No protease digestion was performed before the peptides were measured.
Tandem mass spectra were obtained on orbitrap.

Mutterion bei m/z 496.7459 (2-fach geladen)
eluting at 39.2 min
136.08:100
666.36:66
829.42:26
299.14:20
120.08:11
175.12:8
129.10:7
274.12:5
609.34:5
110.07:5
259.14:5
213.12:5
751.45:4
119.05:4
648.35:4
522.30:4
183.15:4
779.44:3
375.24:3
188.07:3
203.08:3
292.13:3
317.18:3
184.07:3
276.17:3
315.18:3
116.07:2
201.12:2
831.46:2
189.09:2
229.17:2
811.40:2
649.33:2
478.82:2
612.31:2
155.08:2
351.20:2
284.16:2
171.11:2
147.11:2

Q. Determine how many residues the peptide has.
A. Peptide length = 8 residues.

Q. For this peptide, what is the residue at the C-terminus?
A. Arginine [R].

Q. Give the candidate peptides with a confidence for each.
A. YYGSFVTR
Estimated confidence: high
Runners-up: nothing close

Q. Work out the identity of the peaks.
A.
ion	m/z
imm. Y	136.08
y6	666.36
y7	829.42
a2	299.14
imm. F	120.08
y1	175.12
GSF-H2O internal	274.12
y5	609.34
y2-NH3	259.14
y6-H2O	648.35
y4	522.30
y3	375.24
GSF internal	292.13
y2	276.17
VT internal	201.12
y6-NH3	649.33

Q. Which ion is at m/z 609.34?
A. Ion y5 is the peak at m/z 609.34: the last 5 residues (SFVTR), charge 1+.

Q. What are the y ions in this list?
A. y1, y2, y3, y4, y5, y6 and y7.

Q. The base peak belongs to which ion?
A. The peak at m/z 136.08 belongs to imm. Y, i.e. the immonium ion of tyrosine.